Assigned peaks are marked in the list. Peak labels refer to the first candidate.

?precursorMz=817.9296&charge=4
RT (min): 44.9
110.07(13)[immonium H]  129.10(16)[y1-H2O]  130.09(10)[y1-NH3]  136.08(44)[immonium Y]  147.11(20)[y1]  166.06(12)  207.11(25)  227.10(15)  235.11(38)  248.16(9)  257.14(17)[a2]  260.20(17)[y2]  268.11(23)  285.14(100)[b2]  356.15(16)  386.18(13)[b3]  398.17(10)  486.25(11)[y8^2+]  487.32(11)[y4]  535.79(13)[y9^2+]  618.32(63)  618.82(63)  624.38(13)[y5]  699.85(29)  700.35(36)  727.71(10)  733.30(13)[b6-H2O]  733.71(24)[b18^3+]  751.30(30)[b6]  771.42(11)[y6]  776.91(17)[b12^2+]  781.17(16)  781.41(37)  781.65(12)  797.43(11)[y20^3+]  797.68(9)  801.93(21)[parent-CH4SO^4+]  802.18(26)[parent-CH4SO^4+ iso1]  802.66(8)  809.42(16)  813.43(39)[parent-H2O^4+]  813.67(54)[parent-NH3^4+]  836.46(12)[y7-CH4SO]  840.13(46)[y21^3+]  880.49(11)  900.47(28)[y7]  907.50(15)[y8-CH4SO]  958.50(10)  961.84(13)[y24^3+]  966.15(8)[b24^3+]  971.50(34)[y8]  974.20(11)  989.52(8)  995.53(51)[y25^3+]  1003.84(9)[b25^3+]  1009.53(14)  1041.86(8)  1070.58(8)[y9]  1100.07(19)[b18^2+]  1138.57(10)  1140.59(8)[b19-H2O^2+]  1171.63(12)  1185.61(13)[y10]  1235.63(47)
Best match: FHTSYDKRYIIKTITSEDVAEM[+15.9949]HNILK, 99%
Mods: oxidation on M22
Monoisotopic mass: 3267.6598 Da
Intensity explained: 58%
Backbone bonds with an ion: 15 of 26
From protein: Phosphatidylinositol 5-phosphate 4-kinase type-2 alpha (PIP4K2A, P48426)
Precursor neutral mass: 3267.689 Da

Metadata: Species of origin: Homo sapiens. Proteins were digested with trypsin. How were the ions fragmented? By HCD.